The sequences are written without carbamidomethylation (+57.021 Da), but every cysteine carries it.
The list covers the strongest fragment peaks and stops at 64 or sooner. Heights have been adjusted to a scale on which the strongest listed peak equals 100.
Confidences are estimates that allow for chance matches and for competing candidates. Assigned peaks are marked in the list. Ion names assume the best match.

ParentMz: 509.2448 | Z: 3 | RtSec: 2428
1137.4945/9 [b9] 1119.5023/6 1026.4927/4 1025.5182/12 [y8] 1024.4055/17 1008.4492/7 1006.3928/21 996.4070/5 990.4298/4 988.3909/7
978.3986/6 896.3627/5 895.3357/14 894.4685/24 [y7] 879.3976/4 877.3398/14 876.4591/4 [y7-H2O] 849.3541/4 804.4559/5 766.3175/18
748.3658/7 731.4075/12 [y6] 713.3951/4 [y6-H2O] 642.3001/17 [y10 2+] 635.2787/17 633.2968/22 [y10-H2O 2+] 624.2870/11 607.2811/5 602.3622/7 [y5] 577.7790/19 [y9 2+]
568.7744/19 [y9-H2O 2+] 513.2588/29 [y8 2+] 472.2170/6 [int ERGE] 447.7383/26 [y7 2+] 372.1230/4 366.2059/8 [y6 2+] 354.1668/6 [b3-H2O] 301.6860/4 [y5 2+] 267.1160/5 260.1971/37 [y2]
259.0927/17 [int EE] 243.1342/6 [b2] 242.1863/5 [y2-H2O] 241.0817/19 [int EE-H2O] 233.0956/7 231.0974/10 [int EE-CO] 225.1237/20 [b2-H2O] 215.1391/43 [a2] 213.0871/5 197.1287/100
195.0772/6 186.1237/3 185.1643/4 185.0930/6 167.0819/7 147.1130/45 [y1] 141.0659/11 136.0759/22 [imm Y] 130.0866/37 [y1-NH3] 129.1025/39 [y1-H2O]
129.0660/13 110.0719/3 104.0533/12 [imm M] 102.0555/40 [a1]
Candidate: ELEEMYERGEIK 0.99
Formula: C65H104N16O24S; Precursor mass error: -0.3 ppm; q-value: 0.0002; Source protein: Phosphate butyryltransferase (ptb, Q18CK4); Location: 194-205; Protein's organism: Clostridioides difficile; Measured neutral mass: 1524.713 Da; Order taken from the database: E1-L2, R8-G9

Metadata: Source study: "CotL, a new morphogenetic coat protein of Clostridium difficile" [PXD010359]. In terms of species, the sample is from Clostridioides difficile 630. Experimental condition: strain: 630; material: spores; extract: total spore proteins, urea 8 M. Digestion enzyme: trypsin. Mass spectrometer Q Exactive HF, fragmentation HCD.